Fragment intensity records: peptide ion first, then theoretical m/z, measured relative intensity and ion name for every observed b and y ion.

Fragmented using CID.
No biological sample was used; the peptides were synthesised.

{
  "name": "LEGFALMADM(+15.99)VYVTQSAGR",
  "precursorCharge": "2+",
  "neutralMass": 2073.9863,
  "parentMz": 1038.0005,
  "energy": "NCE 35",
  "peak_list": [[300.155, 5, "b3+"], [303.178, 34, "y3+"], [390.210, 149, "y4+"], [447.224, 32, "b4+"], [518.261, 208, "b5+"], [518.268, 208, "y5+"], [564.279, 14, "y10++"], [619.316, 999, "y6+"], [631.345, 178, "b6+"], [657.311, 32, "y12++"], [718.384, 588, "y7+"], [722.832, 45, "y13++"], [762.385, 156, "b7+"], [779.374, 44, "y14++"], [814.892, 40, "y15++"], [833.423, 121, "b8+"], [881.448, 858, "y8+"], [888.426, 80, "y16++"], [916.937, 239, "y17++"], [948.450, 130, "b9+"], [980.516, 263, "y9+"], [981.458, 137, "y18++"], [1095.485, 101, "b10+"], [1127.551, 224, "y10+"], [1194.553, 359, "b11+"], [1242.578, 627, "y11+"], [1313.615, 845, "y12+"], [1357.617, 256, "b12+"], [1444.656, 705, "y13+"], [1456.685, 393, "b13+"], [1557.733, 340, "b14+"], [1557.740, 340, "y14+"], [1628.777, 114, "y15+"], [1685.791, 95, "b15+"], [1772.823, 34, "b16+"], [1775.845, 7, "y16+"], [1832.867, 35, "y17+"], [1843.860, 50, "b17+"], [1900.882, 49, "b18+"]]
}

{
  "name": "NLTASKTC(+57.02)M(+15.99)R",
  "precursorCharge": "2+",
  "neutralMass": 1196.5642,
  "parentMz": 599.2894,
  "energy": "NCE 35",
  "peak_list": [[175.119, 40, "y1+"], [228.134, 145, "b2+"], [308.177, 59, "b6++"], [322.154, 19, "y2+"], [329.182, 28, "b3+"], [356.167, 67, "y5++"], [400.219, 77, "b4+"], [435.202, 54, "y7++"], [438.716, 86, "b8++"], [482.185, 77, "y3+"], [485.726, 795, "y8++"], [583.233, 999, "y4+"], [615.346, 17, "b6+"], [711.328, 179, "y5+"], [716.394, 41, "b7+"], [798.360, 213, "y6+"], [869.397, 177, "y7+"], [876.424, 23, "b8+"], [970.444, 239, "y8+"], [1023.460, 73, "b9+"]]
}

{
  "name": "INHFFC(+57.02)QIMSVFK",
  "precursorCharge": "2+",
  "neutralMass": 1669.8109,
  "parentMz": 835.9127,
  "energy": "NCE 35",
  "peak_list": [[294.181, 85, "y2+"], [365.193, 79, "b3+"], [393.250, 32, "y3+"], [410.184, 9, "b6++"], [474.213, 51, "b7++"], [480.282, 191, "y4+"], [512.262, 98, "b4+"], [530.755, 14, "b8++"], [580.286, 23, "y9++"], [596.276, 45, "b9++"], [611.322, 91, "y5+"], [639.792, 31, "b10++"], [659.330, 398, "b5+"], [689.326, 51, "b11++"], [722.349, 999, "y11++"], [724.406, 106, "y6+"], [762.860, 43, "b12++"], [779.371, 168, "y12++"], [819.361, 410, "b6+"], [852.465, 127, "y7+"], [947.419, 56, "b7+"], [1012.495, 180, "y8+"], [1060.503, 88, "b8+"], [1159.564, 391, "y9+"], [1191.544, 97, "b9+"], [1278.576, 37, "b10+"], [1306.632, 250, "y10+"], [1377.644, 54, "b11+"], [1443.691, 36, "y11+"], [1524.713, 138, "b12+"]]
}